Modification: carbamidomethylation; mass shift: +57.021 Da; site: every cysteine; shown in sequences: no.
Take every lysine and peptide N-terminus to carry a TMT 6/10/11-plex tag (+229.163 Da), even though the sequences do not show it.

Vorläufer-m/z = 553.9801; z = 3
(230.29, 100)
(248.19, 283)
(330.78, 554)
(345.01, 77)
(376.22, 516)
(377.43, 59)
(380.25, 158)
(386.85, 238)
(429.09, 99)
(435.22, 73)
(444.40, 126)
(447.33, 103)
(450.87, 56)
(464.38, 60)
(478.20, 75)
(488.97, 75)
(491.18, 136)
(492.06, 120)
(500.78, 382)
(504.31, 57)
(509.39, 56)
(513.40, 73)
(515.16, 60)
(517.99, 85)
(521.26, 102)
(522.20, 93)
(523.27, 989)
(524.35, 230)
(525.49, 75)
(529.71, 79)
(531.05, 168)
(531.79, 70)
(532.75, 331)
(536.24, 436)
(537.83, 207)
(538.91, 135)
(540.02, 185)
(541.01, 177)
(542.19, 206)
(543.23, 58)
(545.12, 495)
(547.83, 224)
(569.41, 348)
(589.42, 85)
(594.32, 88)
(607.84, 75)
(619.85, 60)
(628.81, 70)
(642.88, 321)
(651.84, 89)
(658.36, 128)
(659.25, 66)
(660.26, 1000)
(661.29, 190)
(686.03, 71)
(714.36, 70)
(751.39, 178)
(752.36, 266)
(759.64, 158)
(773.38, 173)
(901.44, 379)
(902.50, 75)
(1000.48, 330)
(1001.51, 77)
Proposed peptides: {"DWELQVHFK": 0.99}
Chemical formula: C73[13C]8H120N16[15N]2O19
Bonds covered: 5 of 8
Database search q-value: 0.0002
Protein: VIP36-like protein (LMAN2L, Q9H0V9)
Species: Homo sapiens
Order not shown by the fragments: W2-L4, V6-H7
What each peak is: 330.78: y3(2+) or b3(2+), 345.01: b1, 376.22: y1, 380.25: y4(2+), 444.40: y5(2+), 500.78: y6(2+) or b6(2+), 523.27: y2, 524.35: y2+i, 569.41: b7(2+), 642.88: b8(2+), 658.36: y8(2+), 660.26: b3 or y3, 773.38: b4, 901.44: b5, 902.50: b5+i, 1000.48: b6 or y6

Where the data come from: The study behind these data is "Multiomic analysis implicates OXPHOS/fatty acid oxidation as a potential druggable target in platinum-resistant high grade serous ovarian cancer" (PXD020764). Sample species: Homo sapiens. Conditions of this sample: material: cells; health: high grade serous ovarian cancer; extract: acetyl-lysine peptide enrichment (acetylome); multiplexed conditions: cell line pairs (platinum-sensitive and resistant), carboplatin 8 h, 24 h or vehicle, plus bridge channel. Digestion enzyme: trypsin. Acquisition details: instrument Orbitrap Fusion, fragmentation CID. Fragment tolerance: 0.5 m/z.